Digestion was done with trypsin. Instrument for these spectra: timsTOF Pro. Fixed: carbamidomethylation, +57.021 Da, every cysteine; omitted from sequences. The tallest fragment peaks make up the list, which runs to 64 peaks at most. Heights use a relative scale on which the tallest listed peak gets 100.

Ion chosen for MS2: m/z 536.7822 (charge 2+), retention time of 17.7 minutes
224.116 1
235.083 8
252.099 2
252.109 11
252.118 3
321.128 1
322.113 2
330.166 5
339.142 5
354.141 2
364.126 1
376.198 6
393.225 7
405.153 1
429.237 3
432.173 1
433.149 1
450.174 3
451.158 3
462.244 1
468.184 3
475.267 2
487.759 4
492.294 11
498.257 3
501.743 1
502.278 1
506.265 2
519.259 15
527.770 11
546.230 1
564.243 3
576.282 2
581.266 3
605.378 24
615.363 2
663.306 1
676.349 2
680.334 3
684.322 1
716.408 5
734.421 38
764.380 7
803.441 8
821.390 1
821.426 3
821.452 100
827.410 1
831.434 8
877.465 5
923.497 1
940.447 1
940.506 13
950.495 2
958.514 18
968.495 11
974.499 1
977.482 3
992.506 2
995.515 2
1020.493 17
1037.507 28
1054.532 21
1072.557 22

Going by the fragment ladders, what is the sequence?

The precursor has m/z 536.7822 and charge 2+, which gives a neutral mass of 1071.550 Da.

y ions in order from the C-terminus, measured from water plus a proton (19.018):
y? 393.225: +374.207 = an unread stretch
y? 492.294: +99.069 = V
y? 605.378: +113.084 = L/I
y? 734.421: +129.043 = E
y? 821.452: +87.031 = S
y? 958.514: +137.062 = H
Step from the final y ion to the whole peptide (MH+): 114.04 = N

b ladder, read from the N-terminal end, beginning with a proton (1.007):
b2 252.109: +251.102 = tentatively H + N, order unknown
b3 339.142: +87.033 = S
b4 468.184: +129.042 = E
b5 581.266: +113.082 = L/I
b6 680.334: +99.068 = V
b7 827.410: +147.076 = F
Difference between MH+ less water and the last b ion: 227.14 = tentatively A + R, or L/I + N, or Q + V, order unknown

These singly charged ions give only part of the sequence: NHSELVF(227.14 Da). Any L could be I.

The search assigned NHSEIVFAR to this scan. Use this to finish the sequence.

- AR: calculated 227.138, observed 227.14
Peptide mass: 1071.546 Da (calculated).

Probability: 0.99
Fragment ions: {"393.23": "y3", "492.29": "y4", "605.38": "y5", "734.42": "y6", "821.45": "y7", "958.51": "y8", "252.11": "b2", "339.14": "b3", "468.18": "b4", "581.27": "b5", "680.33": "b6", "827.41": "b7", "376.20": "y3-NH3", "475.27": "y4-NH3", "716.41": "y6-H2O", "803.44": "y7-H2O", "940.51": "y8-H2O", "235.08": "b2-NH3", "321.13": "b3-H2O", "322.11": "b3-NH3", "450.17": "b4-H2O", "451.16": "b4-NH3", "564.24": "b5-NH3", "663.31": "b6-NH3", "224.12": "a2", "527.77": "precursor-H2O 2+", "1072.56": "precursor", "330.17": "internal SEI", "354.14": "internal HSE", "429.24": "internal SEIV"}